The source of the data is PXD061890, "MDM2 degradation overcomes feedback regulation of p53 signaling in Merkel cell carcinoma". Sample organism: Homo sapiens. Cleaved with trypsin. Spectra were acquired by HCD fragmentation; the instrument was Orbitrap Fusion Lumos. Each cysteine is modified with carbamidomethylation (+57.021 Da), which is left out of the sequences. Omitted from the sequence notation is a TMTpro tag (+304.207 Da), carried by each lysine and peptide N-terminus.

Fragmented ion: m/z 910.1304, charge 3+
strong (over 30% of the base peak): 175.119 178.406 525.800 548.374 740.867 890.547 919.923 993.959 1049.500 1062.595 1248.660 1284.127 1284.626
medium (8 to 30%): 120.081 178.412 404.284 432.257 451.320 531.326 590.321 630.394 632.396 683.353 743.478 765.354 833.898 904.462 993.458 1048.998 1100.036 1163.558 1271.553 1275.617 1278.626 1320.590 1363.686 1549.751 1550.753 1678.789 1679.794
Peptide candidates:
1) VIDRFDEGEDGEGDFLVVGSIR 99%
Precursor mass error: +0.6 ppm; Share of listed intensity explained: 64%; Bond coverage: 13 of 21; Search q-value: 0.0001; Protein match: Protein AATF (AATF, Q9NY61); Precursor neutral mass: 2727.369 Da; Order not fixed by the main ion series: I2-D3, R4-D6, G8-E9, G11-E12, G13-D14, G19-I21
Peak annotations: 120.081 (immonium F) | 175.119 (y(1)) | 404.284 (b(1)) | 432.257 (y(4)) | 525.800 (b(6)++) | 531.326 (y(5)) | 590.321 (b(7)++) | 630.394 (y(6)) | 632.396 (b(3)) | 683.353 (b(9)++) | 740.867 (b(10)++) | 743.478 (y(7)) | 833.898 (b(12)++) | 890.547 (y(8)) | 904.462 (parent-NH3+++) | 919.923 (b(14)++) | 993.458 (b(15)++) | 993.959 (b(15)++ 13C) | 1048.998 (y(19)++) | 1062.595 (y(10)) | 1248.660 (y(12)) | 1363.686 (y(13)) | 1549.751 (y(15)) | 1550.753 (y(15) 13C) | 1678.789 (y(16)) | 1679.794 (y(16) 13C)